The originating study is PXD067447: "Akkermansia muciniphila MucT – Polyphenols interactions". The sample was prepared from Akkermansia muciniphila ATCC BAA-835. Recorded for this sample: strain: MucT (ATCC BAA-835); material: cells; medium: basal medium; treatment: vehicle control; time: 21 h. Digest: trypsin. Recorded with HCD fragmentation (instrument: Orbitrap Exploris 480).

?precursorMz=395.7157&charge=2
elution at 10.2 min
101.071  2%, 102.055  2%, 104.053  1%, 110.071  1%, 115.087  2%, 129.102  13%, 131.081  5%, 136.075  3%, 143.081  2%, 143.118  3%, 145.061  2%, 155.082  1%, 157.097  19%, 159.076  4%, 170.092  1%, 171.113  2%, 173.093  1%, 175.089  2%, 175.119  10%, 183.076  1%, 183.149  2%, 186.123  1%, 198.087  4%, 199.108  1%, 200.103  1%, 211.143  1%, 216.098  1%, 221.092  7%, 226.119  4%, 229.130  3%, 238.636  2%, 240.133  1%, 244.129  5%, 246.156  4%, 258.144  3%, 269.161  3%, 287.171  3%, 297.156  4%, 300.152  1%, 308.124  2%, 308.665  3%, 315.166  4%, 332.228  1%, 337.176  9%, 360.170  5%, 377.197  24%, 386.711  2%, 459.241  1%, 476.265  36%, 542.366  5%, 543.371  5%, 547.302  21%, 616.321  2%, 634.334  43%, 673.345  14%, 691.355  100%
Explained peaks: 104.053 = M immonium, 129.102 = a2, 131.081 = int. SA-CO, 143.118 = int. AV-CO, 145.061 = int. GS, 157.097 = b2, 159.076 = int. SA, 171.113 = int. AV, 175.119 = y1, 198.087 = int. GSA-H2O, 216.098 = int. GSA, 226.119 = b3-H2O, 229.130 = y2-NH3, 238.636 = y4++, 240.133 = int. SAV-H2O, 244.129 = b3, 246.156 = y2, 258.144 = int. SAV, 287.171 = a4, 297.156 = b4-H2O, 308.665 = y6-H2O++, 315.166 = b4, 337.176 = y7-H2O++, 360.170 = y3-NH3, 377.197 = y3, 386.711 = p-H2O++, 459.241 = y4-NH3, 476.265 = y4, 547.302 = y5, 634.334 = y6, 673.345 = y7-H2O, 691.355 = y7
Leading candidate: VGSAVMAR
ID confidence: confident
PTMs: none | Molecular formula: C32H59N11O10S | Protein: 1,4-alpha-glucan branching enzyme (Amuc_1751, B2UML3) | Location: 665-672